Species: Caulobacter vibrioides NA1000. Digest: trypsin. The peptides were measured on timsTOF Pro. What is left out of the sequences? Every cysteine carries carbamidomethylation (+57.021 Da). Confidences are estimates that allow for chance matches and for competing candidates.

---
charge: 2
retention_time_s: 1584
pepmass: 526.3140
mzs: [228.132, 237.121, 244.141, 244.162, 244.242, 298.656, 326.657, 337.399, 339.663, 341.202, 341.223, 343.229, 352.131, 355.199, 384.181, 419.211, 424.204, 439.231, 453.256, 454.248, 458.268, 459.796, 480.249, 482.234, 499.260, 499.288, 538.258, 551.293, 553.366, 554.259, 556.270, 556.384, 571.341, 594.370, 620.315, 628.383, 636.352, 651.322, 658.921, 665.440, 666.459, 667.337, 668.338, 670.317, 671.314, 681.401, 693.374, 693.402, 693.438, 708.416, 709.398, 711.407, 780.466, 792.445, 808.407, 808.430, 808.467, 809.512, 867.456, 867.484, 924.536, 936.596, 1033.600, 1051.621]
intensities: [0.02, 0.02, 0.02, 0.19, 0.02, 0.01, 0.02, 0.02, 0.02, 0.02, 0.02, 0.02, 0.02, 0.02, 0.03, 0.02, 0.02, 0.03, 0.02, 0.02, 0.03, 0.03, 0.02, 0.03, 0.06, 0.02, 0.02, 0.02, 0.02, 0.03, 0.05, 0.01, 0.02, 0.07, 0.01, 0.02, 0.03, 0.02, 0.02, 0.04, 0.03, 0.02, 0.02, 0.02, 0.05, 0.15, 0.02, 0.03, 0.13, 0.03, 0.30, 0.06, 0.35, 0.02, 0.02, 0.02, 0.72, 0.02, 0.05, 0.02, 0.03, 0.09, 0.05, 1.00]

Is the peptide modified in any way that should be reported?
No modifications to list.

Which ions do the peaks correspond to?
244.162 -> y2 | 343.229 -> y3 | 553.366 -> y5 | 666.459 -> y6 | 936.596 -> y8 | 499.260 -> b4 | 298.656 -> b5(2+) | 709.398 -> b6 | 355.199 -> b6(2+) | 808.467 -> b7 | 453.256 -> b8(2+) | 482.234 -> b4-NH3 | 681.401 -> a6 | 780.466 -> a7 | 1051.621 -> precursor

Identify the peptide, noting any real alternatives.
DNRLPIVPK (99%)

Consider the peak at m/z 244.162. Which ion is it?
Assignment for m/z 244.162: y2, i.e. the last 2 residues (PK), charge 1+.

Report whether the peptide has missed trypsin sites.
1 (after R3).